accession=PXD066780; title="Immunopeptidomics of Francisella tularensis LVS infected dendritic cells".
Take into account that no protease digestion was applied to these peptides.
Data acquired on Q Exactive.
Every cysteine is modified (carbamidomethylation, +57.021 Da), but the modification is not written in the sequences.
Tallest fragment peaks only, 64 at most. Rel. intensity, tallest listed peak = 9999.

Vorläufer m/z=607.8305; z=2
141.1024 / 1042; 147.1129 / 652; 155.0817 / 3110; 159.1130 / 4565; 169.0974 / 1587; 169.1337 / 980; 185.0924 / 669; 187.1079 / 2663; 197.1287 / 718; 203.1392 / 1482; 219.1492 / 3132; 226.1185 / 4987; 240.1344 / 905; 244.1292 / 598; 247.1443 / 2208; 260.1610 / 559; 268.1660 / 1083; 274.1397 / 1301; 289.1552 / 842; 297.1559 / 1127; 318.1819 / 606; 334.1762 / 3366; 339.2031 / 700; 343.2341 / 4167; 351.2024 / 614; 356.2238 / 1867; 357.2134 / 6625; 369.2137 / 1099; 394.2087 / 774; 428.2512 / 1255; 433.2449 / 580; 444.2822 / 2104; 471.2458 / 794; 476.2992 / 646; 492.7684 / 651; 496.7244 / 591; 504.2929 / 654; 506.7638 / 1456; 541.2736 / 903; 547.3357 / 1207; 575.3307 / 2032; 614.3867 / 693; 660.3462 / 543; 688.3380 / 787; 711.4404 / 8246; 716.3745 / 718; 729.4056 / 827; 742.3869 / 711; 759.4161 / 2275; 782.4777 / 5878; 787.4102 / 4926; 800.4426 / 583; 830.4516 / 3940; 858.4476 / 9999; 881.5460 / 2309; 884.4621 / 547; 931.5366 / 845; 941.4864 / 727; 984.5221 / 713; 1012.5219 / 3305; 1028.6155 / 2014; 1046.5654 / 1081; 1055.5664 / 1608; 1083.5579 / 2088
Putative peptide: APDTRFVAPGAL (prob. 0.99)
Modifications: none | Elemental formula: C55H87N15O16 | Calculated monoisotopic mass: 1213.6455 Da | Precursor error: +0.8 ppm | Bonds covered: 9 of 11 | Precursor neutral mass: 1213.646 Da | Order taken from the database: A1-P2, T4-R5
Fragment assignments: 858.4476 (b8+); 357.2134 (y4+); 226.1185 (APG internal); 787.4102 (b7+); 830.4516 (a8+); 1012.5219 (b10+); 759.4161 (a7+); 1083.5579 (b11+); 1055.5664 (a11+); 169.0974 (b2+); 203.1392 (y2+); 506.7638 (b10++); 428.2512 (y5+); 297.1559 (APGA internal); 268.1660 (VAP internal); 1046.5654 (y10+); 141.1024 (a2+); 541.2736 (b5+); 931.5366 (y9+); 688.3380 (b6+); 394.2087 (b7++); 716.3745 (PDTRFV internal); 984.5221 (a10+); 339.2031 (y4-H2O+); 504.2929 (TRFV internal); 318.1819 (FVA internal); 260.1610 (y3+); 660.3462 (a6+)